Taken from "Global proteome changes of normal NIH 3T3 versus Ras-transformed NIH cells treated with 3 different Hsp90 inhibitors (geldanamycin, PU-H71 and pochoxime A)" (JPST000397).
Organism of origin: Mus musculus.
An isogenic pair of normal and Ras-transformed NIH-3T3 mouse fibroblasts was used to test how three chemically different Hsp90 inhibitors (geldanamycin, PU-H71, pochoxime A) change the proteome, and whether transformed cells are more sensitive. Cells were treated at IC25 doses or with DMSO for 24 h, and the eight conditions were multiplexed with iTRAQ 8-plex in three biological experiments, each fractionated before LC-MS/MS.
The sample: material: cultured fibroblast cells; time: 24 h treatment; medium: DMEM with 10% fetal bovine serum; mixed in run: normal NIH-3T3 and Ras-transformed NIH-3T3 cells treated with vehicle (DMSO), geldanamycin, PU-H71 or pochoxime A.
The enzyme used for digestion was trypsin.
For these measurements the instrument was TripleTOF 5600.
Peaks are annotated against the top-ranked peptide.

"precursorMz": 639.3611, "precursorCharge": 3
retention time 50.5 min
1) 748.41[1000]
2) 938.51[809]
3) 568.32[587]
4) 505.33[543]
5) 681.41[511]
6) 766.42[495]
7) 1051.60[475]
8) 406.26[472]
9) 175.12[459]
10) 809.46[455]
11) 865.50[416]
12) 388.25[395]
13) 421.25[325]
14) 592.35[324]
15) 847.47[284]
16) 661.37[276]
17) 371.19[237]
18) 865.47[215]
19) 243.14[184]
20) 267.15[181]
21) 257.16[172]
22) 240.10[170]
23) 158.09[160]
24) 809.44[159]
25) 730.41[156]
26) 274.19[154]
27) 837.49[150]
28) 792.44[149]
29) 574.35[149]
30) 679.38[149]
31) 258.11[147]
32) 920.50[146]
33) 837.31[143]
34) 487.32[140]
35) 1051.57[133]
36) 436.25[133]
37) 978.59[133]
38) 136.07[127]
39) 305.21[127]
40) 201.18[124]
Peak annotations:
175.12 → y1+ +R
274.19 → y2+ +V
421.25 → y3+ +F
568.32 → y4+ +F
681.41 → y5+ +L
809.46 → y6+ +Q
938.51 → y7+ +E
1051.60 → y8+ +I
406.26 → b1+ +[iTRAQ8plex]-T
505.33 → b2+ +V
592.35 → b3+ +S
679.38 → b4+ +S
766.42 → b5+ +S
865.50 → b6+ +V
978.59 → b7+ +I
158.09 → y1-NH3+
257.16 → y2-NH3+
792.44 → y6-NH3+
920.50 → y7-H2O+
487.32 → b2-H2O+
574.35 → b3-H2O+
661.37 → b4-H2O+
748.41 → b5-H2O+
847.47 → b6-H2O+
837.49 → a6+
371.19 → internal IEQ
Candidates:
- [iTRAQ8plex]-TVSSSVIEQLFFVR, probability 99%
Elemental formula: C81[13C]7H142N21[15N]O25 | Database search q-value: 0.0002 | Stretches of unproven order: none